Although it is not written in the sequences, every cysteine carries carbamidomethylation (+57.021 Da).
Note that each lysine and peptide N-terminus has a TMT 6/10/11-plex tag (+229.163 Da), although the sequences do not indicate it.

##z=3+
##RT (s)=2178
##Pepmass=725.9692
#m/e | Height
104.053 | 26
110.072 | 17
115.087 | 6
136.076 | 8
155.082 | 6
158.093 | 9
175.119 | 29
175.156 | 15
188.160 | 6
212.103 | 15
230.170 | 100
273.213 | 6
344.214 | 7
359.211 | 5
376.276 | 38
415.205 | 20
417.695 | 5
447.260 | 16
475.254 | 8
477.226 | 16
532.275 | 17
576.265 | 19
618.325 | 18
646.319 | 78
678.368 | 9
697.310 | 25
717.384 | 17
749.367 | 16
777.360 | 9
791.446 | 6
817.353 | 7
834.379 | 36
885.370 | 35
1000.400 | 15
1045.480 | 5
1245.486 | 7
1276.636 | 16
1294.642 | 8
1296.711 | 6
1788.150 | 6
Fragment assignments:
mz,ion
104.053,immonium M
136.076,immonium Y
155.082,internal GP
158.093,y1-NH3
175.119,y1
212.103,internal GPG
230.170,whole tag
344.214,b2
447.260,a3
475.254,b3
477.226,y5
532.275,b4
618.325,a5
646.319,b5
697.310,y7
749.367,a6
777.360,b6
817.353,b7-NH3
834.379,b7
885.370,y9
1000.400,y10
1045.480,b10
1245.486,y13
Ranking:
- GGMGNMGPGGMDGMGYGGMGR [99%]
PTMs: only the fixed ones
Formula: C83[13C]4H139N26[15N]O28S5
Monoisotopic mass: 2174.8991 Da
Explained intensity: 71%
Bonds covered: 13 of 20
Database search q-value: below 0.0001
Neutral mass: 2174.886 Da

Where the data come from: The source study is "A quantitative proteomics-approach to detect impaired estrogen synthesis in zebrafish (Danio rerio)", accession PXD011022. The sample comes from Danio rerio. The sample: material: testis; time: 21 days exposure. Enzyme used for proteolysis: trypsin. Spectra were acquired on Q Exactive.